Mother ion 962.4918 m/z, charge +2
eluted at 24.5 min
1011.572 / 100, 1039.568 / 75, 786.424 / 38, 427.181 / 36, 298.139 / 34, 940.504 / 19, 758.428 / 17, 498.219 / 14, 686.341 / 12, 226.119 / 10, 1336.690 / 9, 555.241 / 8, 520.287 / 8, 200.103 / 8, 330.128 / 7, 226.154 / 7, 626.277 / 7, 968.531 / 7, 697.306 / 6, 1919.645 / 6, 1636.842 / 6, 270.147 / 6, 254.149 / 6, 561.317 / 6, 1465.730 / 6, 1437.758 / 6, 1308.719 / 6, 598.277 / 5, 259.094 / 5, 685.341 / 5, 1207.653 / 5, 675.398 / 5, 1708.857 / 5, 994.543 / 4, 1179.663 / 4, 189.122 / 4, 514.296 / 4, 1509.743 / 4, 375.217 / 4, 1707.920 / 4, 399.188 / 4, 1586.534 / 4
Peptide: AFRVSPQPGVPAEEAGAAVA (prob. 90%)
PTMs: none; Theoretical neutral mass: 1922.9850 Da; Precursor error: -8.3 ppm; Backbone bonds with an ion: 9 of 19; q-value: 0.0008; Measured neutral mass: 1922.969 Da; Residues whose order the peaks leave open: A1-R3, V4-S5, P6-Q7, P8-G9, P11-A12, A15-A18, V19-A20
Assigned peaks:
1011.572 / 100 <a10>, 1039.568 / 75 <b10>, 786.424 / 38 <b7>, 427.181 / 36 <internal PAEE>, 298.139 / 34 <internal PAE>, 940.504 / 19 <b9>, 758.428 / 17 <a7>, 498.219 / 14 <internal PAEEA>, 686.341 / 12 <?>, 226.119 / 10 <?>, 1336.690 / 9 <b13>, 555.241 / 8 <internal PAEEAG>, 520.287 / 8 <b10++>, 200.103 / 8 <internal AGA>, 330.128 / 7 <internal AEE>, 226.154 / 7 <?>, 626.277 / 7 <?>, 968.531 / 7 <?>, 697.306 / 6 <?>, 1919.645 / 6 <?>, 1636.842 / 6 <?>, 270.147 / 6 <?>, 254.149 / 6 <internal PGV>, 561.317 / 6 <b5>, 1465.730 / 6 <b14>, 1437.758 / 6 <?>, 1308.719 / 6 <?>, 598.277 / 5 <?>, 259.094 / 5 <?>, 685.341 / 5 <?>, 1207.653 / 5 <b12>, 675.398 / 5 <?>, 1708.857 / 5 <?>, 994.543 / 4 <?>, 1179.663 / 4 <a12>, 189.122 / 4 <y2>, 514.296 / 4 <?>, 1509.743 / 4 <?>, 375.217 / 4 <b3>, 1707.920 / 4 <?>, 399.188 / 4 <?>, 1586.534 / 4 <?>

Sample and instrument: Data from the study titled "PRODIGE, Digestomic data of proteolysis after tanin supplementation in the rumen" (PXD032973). The sample analysed here came from Medicago x varia. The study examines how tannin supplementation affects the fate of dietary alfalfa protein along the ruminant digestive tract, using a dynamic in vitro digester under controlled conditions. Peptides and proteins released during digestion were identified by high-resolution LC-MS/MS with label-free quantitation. These are peptides measured without any protease digest.